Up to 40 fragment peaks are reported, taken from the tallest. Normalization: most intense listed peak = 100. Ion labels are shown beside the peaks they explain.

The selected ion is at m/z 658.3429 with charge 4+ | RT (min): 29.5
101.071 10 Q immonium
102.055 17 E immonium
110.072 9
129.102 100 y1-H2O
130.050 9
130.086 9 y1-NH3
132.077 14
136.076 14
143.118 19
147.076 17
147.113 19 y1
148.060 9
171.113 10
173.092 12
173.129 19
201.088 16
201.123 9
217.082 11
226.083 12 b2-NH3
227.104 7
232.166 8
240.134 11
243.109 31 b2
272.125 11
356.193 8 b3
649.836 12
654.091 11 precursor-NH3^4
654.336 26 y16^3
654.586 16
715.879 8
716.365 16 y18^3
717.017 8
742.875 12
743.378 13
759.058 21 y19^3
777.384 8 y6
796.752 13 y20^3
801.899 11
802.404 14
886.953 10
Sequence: NQIKGEVDRKLAEKDEEMEQIK
P(correct): 0.90
Theoretical neutral mass: 2629.3381 Da | Mass error: +1.7 ppm | Explained intensity: 49% | Bond coverage: 6 of 21 | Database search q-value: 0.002 | Residues the ladder does not order: N1-Q2, G5-E6, V7-E16, E17-I21

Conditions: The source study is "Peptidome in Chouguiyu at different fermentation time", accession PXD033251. In terms of species, the sample is from Siniperca chuatsi. Conditions of this sample: material: fermented fish (Chouguiyu); treatment: spontaneous fermentation; time: 8 days fermentation; extract: peptide extract (0.01 M HCl, ethanol deproteinised). The analysis was done without digesting the sample with a protease. Fragment spectra were generated by HCD and measured on Q Exactive HF.